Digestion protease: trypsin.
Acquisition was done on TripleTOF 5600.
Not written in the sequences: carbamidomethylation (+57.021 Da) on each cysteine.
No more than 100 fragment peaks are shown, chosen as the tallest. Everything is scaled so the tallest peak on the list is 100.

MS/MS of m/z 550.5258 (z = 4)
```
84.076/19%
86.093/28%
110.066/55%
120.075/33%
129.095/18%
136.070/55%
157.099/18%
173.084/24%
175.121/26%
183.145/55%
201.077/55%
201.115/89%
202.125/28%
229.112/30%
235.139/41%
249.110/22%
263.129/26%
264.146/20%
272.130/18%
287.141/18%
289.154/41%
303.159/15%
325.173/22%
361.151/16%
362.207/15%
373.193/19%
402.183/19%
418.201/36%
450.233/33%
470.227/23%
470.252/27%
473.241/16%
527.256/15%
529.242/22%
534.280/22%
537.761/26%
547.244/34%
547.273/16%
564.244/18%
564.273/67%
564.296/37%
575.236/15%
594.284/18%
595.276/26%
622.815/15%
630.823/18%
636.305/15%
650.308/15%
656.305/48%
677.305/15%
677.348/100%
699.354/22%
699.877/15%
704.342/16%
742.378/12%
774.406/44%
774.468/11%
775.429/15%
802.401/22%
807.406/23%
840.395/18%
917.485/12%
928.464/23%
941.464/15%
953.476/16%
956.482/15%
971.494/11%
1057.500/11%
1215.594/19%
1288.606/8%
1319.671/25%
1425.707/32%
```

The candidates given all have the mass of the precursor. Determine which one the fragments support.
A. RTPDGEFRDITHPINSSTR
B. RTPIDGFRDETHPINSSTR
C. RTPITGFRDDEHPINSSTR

Option A.

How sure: 99%
Labelled peaks:
- 175.121: y1
- 402.183: b7^2
- 450.233: y4
- 470.227: b4
- 527.256: b5
- 529.242: b9-NH3^2
- 537.761: b9^2
- 547.244: y5-NH3
- 564.273: y5
- 594.284: b10^2
- 636.305: b11-NH3^2
- 656.305: b6
- 677.348: y6
- 704.342: b12-H2O^2
- 774.406: y7
- 941.464: b8-H2O
- 953.476: b17-H2O^2
- 971.494: y17^2
- 1288.606: b11
- 1425.707: b12